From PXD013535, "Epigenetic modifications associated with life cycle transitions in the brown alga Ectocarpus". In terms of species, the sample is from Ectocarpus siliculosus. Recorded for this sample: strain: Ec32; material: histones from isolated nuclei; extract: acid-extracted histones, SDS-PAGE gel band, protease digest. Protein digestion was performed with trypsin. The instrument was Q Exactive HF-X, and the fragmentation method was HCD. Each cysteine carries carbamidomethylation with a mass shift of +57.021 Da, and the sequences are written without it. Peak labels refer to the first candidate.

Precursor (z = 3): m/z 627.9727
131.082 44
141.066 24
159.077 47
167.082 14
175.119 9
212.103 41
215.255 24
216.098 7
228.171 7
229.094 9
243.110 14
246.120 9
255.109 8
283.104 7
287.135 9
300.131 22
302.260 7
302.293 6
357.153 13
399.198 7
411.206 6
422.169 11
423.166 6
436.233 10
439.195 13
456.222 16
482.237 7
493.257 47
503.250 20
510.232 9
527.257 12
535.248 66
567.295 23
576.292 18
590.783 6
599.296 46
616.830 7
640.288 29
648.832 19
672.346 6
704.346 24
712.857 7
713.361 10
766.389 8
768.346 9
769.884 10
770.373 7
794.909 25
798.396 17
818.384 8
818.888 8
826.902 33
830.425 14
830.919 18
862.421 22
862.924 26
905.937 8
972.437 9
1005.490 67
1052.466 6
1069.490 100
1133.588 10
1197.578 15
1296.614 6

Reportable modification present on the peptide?
Yes; oxidation on M14.

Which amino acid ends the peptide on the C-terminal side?
R, arginine.

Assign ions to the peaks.
131.082 is a2, 141.066 is b2-H2O, 159.077 is b2, 175.119 is y1, 212.103 is b3-H2O, 216.098 is int. SAG, 228.171 is int. VK, 229.094 is int. GGN, 243.110 is int. NQ, 287.135 is b4, 300.131 is int. GNQ, 357.153 is int. GGNQ, 399.198 is int. GNQV, 436.233 is y4, 493.257 is y5, 503.250 is y10-CH4SO 2+, 535.248 is y10 2+, 567.295 is y11-CH4SO 2+, 576.292 is y6-CH4SO, 590.783 is y11-NH3 2+, 599.296 is y11 2+, 616.830 is y12-CH4SO 2+, 640.288 is y6, 648.832 is y12 2+, 704.346 is y13-NH3 2+, 712.857 is y13 2+, 713.361 is y13 2+ isotope, 766.389 is y15-CH4SO 2+, 768.346 is y7, 769.884 is y14 2+, 794.909 is y16-CH4SO 2+, 798.396 is y15 2+, 818.384 is y16-NH3 2+, 818.888 is y16-NH3 2+ isotope, 826.902 is y16 2+, 830.425 is y17-CH4SO 2+, 862.421 is y17 2+, 862.924 is y17 2+ isotope, 905.937 is y18 2+, 972.437 is y9, 1005.490 is y10-CH4SO, 1052.466 is y10-NH3, 1069.490 is y10, 1133.588 is y11-CH4SO, 1197.578 is y11

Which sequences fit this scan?
ASAGGNQVKPGFQM[+15.9949]GGGFR (confidence 99%)

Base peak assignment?
It is y10 at m/z 1069.490: the last 10 residues (PGFQMGGGFR), charge 1+.